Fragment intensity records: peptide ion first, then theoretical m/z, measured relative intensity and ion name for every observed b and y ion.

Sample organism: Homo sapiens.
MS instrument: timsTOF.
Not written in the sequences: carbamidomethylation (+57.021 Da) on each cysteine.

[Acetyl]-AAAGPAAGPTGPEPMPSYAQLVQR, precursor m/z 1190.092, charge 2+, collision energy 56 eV
MZ:256.129; relInt:66; annotation:b3
MZ:303.178; relInt:68; annotation:y2
MZ:313.151; relInt:50; annotation:b4
MZ:402.246; relInt:59; annotation:y3
MZ:410.203; relInt:76; annotation:b5
MZ:481.241; relInt:100; annotation:b6
MZ:515.330; relInt:35; annotation:y4
MZ:552.278; relInt:66; annotation:b7
MZ:609.299; relInt:20; annotation:b8
MZ:643.389; relInt:38; annotation:y5
MZ:714.426; relInt:55; annotation:y6
MZ:807.400; relInt:34; annotation:b10
MZ:877.489; relInt:61; annotation:y7
MZ:964.521; relInt:12; annotation:y8
MZ:1061.574; relInt:48; annotation:y9
MZ:1289.667; relInt:72; annotation:y11

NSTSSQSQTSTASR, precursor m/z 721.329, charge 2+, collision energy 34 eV
MZ:434.236; relInt:39; annotation:y4
MZ:521.268; relInt:68; annotation:y5
MZ:622.315; relInt:100; annotation:y6
MZ:692.285; relInt:19; annotation:b7
MZ:750.374; relInt:41; annotation:y7
MZ:837.406; relInt:6; annotation:y8
MZ:965.465; relInt:31; annotation:y9
MZ:1052.497; relInt:60; annotation:y10
MZ:1139.529; relInt:6; annotation:y11
MZ:1240.576; relInt:30; annotation:y12

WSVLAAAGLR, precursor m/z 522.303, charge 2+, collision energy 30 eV
MZ:288.203; relInt:14; annotation:y2
MZ:345.224; relInt:21; annotation:y3
MZ:373.187; relInt:5; annotation:b3
MZ:416.262; relInt:16; annotation:y4
MZ:486.271; relInt:9; annotation:b4
MZ:487.299; relInt:16; annotation:y5
MZ:558.336; relInt:34; annotation:y6
MZ:671.420; relInt:100; annotation:y7
MZ:770.488; relInt:22; annotation:y8
MZ:857.520; relInt:12; annotation:y9

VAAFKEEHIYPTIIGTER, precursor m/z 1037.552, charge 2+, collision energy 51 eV
MZ:389.218; relInt:58; annotation:b4
MZ:462.231; relInt:25; annotation:y4
MZ:517.313; relInt:63; annotation:b5
MZ:575.315; relInt:100; annotation:y5
MZ:646.356; relInt:69; annotation:b6
MZ:775.398; relInt:63; annotation:b7
MZ:789.446; relInt:20; annotation:y7
MZ:886.499; relInt:33; annotation:y8
MZ:912.457; relInt:48; annotation:b8
MZ:1025.542; relInt:64; annotation:b9
MZ:1049.563; relInt:24; annotation:y9
MZ:1162.647; relInt:32; annotation:y10
MZ:1557.791; relInt:47; annotation:y13

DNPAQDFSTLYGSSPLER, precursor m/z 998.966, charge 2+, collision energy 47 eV
MZ:398.167; relInt:86; annotation:b4
MZ:514.298; relInt:68; annotation:y4
MZ:526.226; relInt:77; annotation:b5
MZ:601.330; relInt:67; annotation:y5
MZ:688.362; relInt:100; annotation:y6
MZ:745.384; relInt:57; annotation:y7
MZ:788.321; relInt:88; annotation:b7
MZ:908.447; relInt:76; annotation:y8
MZ:976.401; relInt:25; annotation:b9
MZ:1021.531; relInt:57; annotation:y9
MZ:1089.485; relInt:17; annotation:b10
MZ:1122.579; relInt:37; annotation:y10
MZ:1209.611; relInt:50; annotation:y11
MZ:1309.570; relInt:10; annotation:b12
MZ:1396.602; relInt:45; annotation:b13
MZ:1670.802; relInt:10; annotation:y15

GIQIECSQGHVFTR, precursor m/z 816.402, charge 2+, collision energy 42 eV
MZ:299.171; relInt:100; annotation:b3
MZ:412.255; relInt:51; annotation:b4
MZ:423.235; relInt:18; annotation:y3
MZ:541.298; relInt:65; annotation:b5
MZ:659.362; relInt:42; annotation:y5
MZ:701.329; relInt:38; annotation:b6
MZ:716.384; relInt:33; annotation:y6
MZ:916.419; relInt:21; annotation:b8
MZ:931.474; relInt:52; annotation:y8
MZ:1091.505; relInt:19; annotation:y9
MZ:1220.548; relInt:30; annotation:y10

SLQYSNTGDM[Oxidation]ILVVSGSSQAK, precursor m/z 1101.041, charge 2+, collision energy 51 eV
MZ:492.245; relInt:51; annotation:b4
MZ:520.273; relInt:30; annotation:y5
MZ:579.277; relInt:53; annotation:b5
MZ:664.326; relInt:56; annotation:y7
MZ:763.394; relInt:75; annotation:y8
MZ:862.463; relInt:41; annotation:y9
MZ:975.547; relInt:100; annotation:y10

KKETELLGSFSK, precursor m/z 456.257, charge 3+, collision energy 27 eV
MZ:234.145; relInt:49; annotation:y2
MZ:381.213; relInt:37; annotation:y3
MZ:468.245; relInt:70; annotation:y4
MZ:491.266; relInt:55; annotation:y9²⁺
MZ:525.267; relInt:100; annotation:y5
MZ:616.330; relInt:23; annotation:b5
MZ:638.351; relInt:66; annotation:y6
MZ:729.414; relInt:39; annotation:b6
MZ:751.435; relInt:27; annotation:y7

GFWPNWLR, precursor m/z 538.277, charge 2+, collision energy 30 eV
MZ:391.176; relInt:36; annotation:b3
MZ:474.282; relInt:23; annotation:y3
MZ:588.325; relInt:51; annotation:y4
MZ:685.378; relInt:100; annotation:y5
MZ:871.457; relInt:16; annotation:y6